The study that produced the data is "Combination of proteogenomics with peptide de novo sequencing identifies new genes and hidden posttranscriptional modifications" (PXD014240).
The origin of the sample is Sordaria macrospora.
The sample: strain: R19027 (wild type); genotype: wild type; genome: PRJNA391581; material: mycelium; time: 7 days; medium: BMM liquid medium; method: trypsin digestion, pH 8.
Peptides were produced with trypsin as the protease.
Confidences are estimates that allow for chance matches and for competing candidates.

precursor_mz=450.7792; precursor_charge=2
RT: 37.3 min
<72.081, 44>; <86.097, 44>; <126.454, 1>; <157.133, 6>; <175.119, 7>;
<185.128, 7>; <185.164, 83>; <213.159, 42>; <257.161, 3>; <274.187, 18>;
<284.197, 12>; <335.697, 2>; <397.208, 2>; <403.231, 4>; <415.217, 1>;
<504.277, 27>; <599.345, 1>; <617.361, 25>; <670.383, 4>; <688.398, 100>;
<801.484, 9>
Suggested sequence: VLALTEVR (prob. 99%)
Mods: none
Error: -0.2 ppm
Bond coverage: 7 of 7
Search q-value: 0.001
Protein: 60S ribosomal protein L8 (SMACR_03419, A0A8S8ZCL8)
Organism: Sordaria macrospora
Neutral mass: 899.544 Da
Peptide ends: one end was not made by the enzyme
Order taken from the database: none
Explained peaks: V immonium at 72.081, L/I immonium at 86.097, int(LA-CO) at 157.133, y1 at 175.119, int(LA) at 185.128, a2 at 185.164, b2 at 213.159, y2-NH3 at 257.161, y2 at 274.187, b3 at 284.197, y6-H2O++ at 335.697, y3 at 403.231, int(ALTE) at 415.217, y4 at 504.277, y5-H2O at 599.345, y5 at 617.361, y6-H2O at 670.383, y6 at 688.398, y7 at 801.484